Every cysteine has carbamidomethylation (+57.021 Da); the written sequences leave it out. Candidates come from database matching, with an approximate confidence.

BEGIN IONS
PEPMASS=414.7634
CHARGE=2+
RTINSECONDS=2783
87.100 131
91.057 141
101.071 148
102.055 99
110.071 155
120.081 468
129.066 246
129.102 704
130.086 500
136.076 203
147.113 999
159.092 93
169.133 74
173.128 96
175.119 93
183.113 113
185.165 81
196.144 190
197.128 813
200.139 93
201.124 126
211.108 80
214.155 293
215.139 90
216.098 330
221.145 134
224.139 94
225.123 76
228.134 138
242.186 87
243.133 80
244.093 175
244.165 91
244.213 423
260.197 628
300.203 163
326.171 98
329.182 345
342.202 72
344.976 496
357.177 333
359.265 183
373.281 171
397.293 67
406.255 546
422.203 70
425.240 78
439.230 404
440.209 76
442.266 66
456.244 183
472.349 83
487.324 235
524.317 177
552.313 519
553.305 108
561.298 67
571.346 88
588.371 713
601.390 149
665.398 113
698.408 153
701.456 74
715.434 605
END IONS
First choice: INEIVLK
Probability: 85%
Other possibilities: LNEVLLK, 5%
Different peptides fit this precursor.
Modifications: none
Molecular formula: C38H69N9O11
Theoretical neutral mass: 827.5117 Da
Bond coverage: 6 of 6
Observed mass: 827.512 Da
Peak identities, taking the likeliest candidate:
- y1, 147.11
- y2, 260.20
- y3, 359.27
- y4, 472.35
- y5, 601.39
- y6, 715.43
- b2, 228.13
- b3, 357.18
- y1-H2O, 129.10
- y1-NH3, 130.09
- y2-H2O, 242.19
- y6-NH3, 698.41
- b2-NH3, 211.11
- a2, 200.14
- a3, 329.18
- internal-EIV, 342.20
- internal-NEIV, 456.24
- imm. E, 102.06

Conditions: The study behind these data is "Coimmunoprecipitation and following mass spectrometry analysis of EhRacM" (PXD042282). Origin (species): Entamoeba histolytica HM-1:IMSS. The sample: strain: HM-1:IMSS; material: trophozoites; genotype: empty vector (pEhEx-HA mock); treatment: DSP crosslinking; medium: BIS medium; extract: anti-HA co-immunoprecipitation eluate. The peptides come from proteins digested with trypsin. The measurements were made on Orbitrap Fusion Lumos.